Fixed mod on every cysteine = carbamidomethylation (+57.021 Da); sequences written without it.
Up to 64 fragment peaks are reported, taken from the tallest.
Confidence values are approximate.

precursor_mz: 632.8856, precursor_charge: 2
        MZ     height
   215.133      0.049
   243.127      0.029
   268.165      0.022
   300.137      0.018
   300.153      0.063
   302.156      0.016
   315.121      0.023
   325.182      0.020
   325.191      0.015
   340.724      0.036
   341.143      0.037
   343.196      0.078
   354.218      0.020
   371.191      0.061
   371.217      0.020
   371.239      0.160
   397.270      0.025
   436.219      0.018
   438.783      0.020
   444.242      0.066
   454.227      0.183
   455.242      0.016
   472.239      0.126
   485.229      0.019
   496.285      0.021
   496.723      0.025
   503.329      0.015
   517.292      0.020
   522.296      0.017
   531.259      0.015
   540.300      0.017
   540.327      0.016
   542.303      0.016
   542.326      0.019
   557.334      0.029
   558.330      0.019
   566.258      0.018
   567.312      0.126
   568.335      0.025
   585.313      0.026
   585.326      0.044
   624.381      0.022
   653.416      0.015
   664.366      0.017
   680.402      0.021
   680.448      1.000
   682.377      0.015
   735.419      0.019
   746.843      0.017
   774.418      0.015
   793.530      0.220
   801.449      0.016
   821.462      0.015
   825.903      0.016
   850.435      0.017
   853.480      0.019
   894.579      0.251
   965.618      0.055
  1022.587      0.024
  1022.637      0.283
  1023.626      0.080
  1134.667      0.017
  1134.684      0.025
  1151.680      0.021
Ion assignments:
b3: 300.153
y6^2: 340.724
a4: 343.196
y3-NH3: 354.218
b4: 371.191
y3: 371.239
y7^2: 397.270
y8-H2O^2: 438.783
a5: 444.242
b5-H2O: 454.227
b5: 472.239
a6: 557.334
b6-H2O: 567.312
b6: 585.326
prec-NH3^2: 624.381
b7-H2O: 664.366
y6: 680.448
b7: 682.377
y7: 793.530
y8: 894.579
y9: 965.618
y10: 1022.637
y11-NH3: 1134.667
y11: 1151.680
Candidate: IEGATLPVIPVR
Certainty: 0.99
Modified residues: none | Theoretical neutral mass: 1263.7551 Da | Mass error: +1.2 ppm | Explained intensity: 77% | Protein's organism: Candidatus Lokiarchaeum | Precursor neutral mass: 1263.757 Da

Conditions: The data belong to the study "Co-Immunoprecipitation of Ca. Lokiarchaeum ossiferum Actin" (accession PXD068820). organism=Candidatus Lokiarchaeum ossiferum. Experimental condition: material: formaldehyde-crosslinked cell lysate; treatment: IgG beads (control); extract: immunoprecipitation, on-bead digest. Proteins were subjected to digestion with trypsin. Source instrument: timsTOF HT.